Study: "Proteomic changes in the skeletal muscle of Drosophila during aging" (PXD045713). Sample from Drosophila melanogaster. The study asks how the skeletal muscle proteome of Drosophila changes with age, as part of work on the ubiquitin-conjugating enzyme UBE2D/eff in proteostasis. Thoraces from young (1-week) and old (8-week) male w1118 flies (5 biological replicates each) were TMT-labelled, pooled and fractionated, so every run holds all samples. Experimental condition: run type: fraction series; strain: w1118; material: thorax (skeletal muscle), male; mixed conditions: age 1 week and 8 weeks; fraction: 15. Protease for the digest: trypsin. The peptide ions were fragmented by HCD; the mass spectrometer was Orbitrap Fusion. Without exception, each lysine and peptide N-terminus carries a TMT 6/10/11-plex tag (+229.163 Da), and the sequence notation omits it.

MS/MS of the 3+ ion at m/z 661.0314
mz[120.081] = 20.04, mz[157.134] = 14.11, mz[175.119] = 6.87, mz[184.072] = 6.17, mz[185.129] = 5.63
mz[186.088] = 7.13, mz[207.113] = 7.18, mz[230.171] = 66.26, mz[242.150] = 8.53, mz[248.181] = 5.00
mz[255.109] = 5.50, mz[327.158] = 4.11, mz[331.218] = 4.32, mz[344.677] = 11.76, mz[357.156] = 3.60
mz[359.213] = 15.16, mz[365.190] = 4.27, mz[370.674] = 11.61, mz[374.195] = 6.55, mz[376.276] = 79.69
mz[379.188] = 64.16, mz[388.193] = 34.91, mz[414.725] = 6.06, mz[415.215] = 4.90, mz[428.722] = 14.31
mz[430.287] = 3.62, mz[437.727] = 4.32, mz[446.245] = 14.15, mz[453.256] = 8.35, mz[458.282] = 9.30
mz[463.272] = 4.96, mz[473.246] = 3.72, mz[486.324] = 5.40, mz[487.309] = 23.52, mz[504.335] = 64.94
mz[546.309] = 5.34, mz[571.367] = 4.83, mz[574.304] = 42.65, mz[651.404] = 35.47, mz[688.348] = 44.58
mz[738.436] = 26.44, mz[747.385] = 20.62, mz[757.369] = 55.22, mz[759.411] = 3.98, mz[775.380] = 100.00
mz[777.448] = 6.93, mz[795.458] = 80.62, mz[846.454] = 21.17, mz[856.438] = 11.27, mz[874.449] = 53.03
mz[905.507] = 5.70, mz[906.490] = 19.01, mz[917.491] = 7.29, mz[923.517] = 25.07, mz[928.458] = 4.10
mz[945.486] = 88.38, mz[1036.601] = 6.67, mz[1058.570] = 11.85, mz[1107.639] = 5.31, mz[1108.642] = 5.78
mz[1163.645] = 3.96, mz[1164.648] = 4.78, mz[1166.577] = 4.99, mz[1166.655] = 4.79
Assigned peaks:
| m/z | ion |
|---|---|
| 120.08 | immonium F |
| 157.13 | int. AI-CO |
| 185.13 | int. AI |
| 186.09 | int. QG |
| 230.17 | cleaved tag |
| 242.15 | int. IQ |
| 331.22 | a1 |
| 359.21 | b1 |
| 376.28 | y1 |
| 446.25 | b2 |
| 453.26 | y6-H2O++ |
| 486.32 | y2-H2O |
| 487.31 | y2-NH3 |
| 504.34 | y2 |
| 546.31 | a3 |
| 574.30 | b3 |
| 651.40 | y3 |
| 688.35 | b4 |
| 738.44 | y4 |
| 747.39 | a5 |
| 757.37 | b5-H2O |
| 775.38 | b5 |
| 777.45 | y5-H2O |
| 795.46 | y5 |
| 846.45 | a6 |
| 856.44 | b6-H2O |
| 874.45 | b6 |
| 905.51 | y6-H2O |
| 906.49 | y6-NH3 |
| 917.49 | a7 |
| 923.52 | y6 |
| 928.46 | b7-NH3 |
| 945.49 | b7 |
| 1036.60 | y7 |
| 1058.57 | b8 |
| 1107.64 | y8 |
| 1108.64 | y8 M+1 |
Putative IDs:
1) ESQNSVAIQGSFQK, 0.99
Elemental formula: C80[13C]8H143N21[15N]2O28 | Theoretical neutral mass: 1980.0682 Da | Matched intensity: 80% | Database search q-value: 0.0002 | Residues the ladder does not order: none